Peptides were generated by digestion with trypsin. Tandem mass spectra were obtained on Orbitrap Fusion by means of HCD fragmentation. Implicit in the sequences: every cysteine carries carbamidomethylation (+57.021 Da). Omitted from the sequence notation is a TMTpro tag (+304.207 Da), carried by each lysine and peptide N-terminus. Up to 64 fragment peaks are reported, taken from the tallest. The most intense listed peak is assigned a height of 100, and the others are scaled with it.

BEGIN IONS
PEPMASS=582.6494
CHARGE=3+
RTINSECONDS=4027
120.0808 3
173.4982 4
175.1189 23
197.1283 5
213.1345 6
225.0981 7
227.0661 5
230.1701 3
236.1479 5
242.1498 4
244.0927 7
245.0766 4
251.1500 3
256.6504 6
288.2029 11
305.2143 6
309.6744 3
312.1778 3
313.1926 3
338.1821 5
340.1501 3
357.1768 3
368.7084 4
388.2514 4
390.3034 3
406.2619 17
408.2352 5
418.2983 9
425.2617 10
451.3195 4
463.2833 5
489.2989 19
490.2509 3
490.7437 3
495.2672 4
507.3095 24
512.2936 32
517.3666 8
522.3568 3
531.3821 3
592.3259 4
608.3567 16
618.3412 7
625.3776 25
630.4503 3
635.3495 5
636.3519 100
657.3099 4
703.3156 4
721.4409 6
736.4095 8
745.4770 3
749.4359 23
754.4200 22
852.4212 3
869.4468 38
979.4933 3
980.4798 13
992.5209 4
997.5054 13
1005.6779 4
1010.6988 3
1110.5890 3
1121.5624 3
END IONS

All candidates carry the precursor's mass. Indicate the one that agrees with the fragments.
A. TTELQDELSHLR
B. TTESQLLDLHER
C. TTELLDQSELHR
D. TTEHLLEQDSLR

A, TTELQDELSHLR.

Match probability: 0.99
Annotation:
  175.1189 y1
  288.2029 y2
  425.2617 y3
  213.1345 y3++
  512.2936 y4
  256.6504 y4++
  625.3776 y5
  313.1926 y5++
  754.4200 y6
  869.4468 y7
  997.5054 y8
  1110.5890 y9
  406.2619 b1
  507.3095 b2
  636.3519 b3
  749.4359 b4
  992.5209 b6
  1121.5624 b7
  408.2352 y3-NH3
  495.2672 y4-NH3
  736.4095 y6-H2O
  368.7084 y6-H2O++
  852.4212 y7-NH3
  979.4933 y8-H2O
  980.4798 y8-NH3
  490.2509 y8-H2O++
  490.7437 y8-NH3++
  489.2989 b2-H2O
  618.3412 b3-H2O
  608.3567 a3
  721.4409 a4
  225.0981 int. SH
  227.0661 int. DE-H2O
  242.1498 int. LQ
  244.0927 int. QD
  245.0766 int. DE
  251.1500 int. HL
  338.1821 int. LSH
  357.1768 int. LQD
  305.2143 cleaved tag